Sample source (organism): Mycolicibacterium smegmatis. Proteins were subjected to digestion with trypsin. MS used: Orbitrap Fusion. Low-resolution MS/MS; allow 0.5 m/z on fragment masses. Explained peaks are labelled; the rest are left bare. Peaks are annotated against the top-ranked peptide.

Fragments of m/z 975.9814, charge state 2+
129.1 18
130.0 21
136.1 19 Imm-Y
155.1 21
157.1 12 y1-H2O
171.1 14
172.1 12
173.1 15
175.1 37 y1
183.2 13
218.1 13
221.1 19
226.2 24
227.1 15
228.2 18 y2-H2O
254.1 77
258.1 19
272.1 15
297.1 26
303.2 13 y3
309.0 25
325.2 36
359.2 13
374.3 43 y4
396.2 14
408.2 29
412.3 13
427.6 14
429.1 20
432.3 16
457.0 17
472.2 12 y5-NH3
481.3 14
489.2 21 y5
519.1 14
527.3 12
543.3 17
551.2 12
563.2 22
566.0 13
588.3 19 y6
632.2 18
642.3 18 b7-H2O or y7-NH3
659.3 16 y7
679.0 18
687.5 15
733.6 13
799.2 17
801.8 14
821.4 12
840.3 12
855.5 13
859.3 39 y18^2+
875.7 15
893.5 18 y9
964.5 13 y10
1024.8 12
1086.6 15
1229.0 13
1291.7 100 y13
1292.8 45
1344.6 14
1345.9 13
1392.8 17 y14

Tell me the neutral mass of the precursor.
Mass (neutral) 1949.948 Da, computed as (m/z − 1.00728) × 2.

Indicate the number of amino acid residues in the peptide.
Residues: 20.

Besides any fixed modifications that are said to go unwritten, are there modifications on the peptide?
No modifications to list.

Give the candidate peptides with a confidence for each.
AYPGVATPTEAFSAVDAGAR 0.99

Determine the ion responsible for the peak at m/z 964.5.
It is y10 at m/z 964.5: the last 10 residues (AFSAVDAGAR), charge 1+.

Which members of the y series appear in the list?
y1, y3, y4, y5, y6, y7, y9, y10, y13, y14 and y18.